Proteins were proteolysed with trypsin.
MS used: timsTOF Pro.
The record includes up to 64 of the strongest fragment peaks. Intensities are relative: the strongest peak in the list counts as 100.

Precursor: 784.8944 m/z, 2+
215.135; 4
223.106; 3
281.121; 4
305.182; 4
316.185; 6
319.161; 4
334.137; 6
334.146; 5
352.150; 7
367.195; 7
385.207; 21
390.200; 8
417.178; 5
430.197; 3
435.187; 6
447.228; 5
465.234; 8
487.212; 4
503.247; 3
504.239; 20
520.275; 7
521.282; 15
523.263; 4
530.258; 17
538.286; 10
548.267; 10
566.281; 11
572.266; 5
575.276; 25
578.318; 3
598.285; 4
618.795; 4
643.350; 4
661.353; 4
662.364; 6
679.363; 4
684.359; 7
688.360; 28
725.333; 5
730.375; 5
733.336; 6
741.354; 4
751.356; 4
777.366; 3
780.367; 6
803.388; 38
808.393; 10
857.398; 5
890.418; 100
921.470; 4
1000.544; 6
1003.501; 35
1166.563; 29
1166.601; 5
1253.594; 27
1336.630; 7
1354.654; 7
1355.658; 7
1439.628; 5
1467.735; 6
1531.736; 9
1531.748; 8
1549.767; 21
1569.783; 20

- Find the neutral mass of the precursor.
  1567.774 Da, the result of (m/z minus 1.00728) times 2.

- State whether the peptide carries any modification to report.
  The answer is no.

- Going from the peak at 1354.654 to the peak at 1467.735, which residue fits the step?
  The separation is 113.081, consistent with leucine or isoleucine (L/I) at residue mass 113.084.

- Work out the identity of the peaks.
  319.161	y3
390.200	y4
504.239	y5
575.276	y6
688.360	y7
803.388	y8
890.418	y9
1003.501	y10
1166.563	y11
1253.594	y12
1354.654	y13
1467.735	y14
215.135	b2
316.185	b3
566.281	b5
679.363	b6
487.212	y5-NH3
618.795	y12-NH3++
1336.630	y13-H2O
385.207	b4-H2O
548.267	b5-H2O
661.353	b6-H2O
538.286	a5
334.137	internal-TSY-H2O
352.150	internal-TSY
465.234	internal-LTSY
1355.658	y13 13C

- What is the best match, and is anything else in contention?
  - TLTSYLSDIANAGDK (confidence 0.99)

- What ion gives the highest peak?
  m/z 890.418 is assigned as y9, that is, the last 9 residues (SDIANAGDK), charge 1+.

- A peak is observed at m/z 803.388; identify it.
  The peak at m/z 803.388 is assigned to y8, which represents the last 8 residues (DIANAGDK), charge 1+.

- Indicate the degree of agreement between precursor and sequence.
  Computed m/z 784.8938, giving +0.8 ppm error.

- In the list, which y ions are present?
  y3, y4, y5, y6, y7, y8, y9, y10, y11, y12, y13 and y14.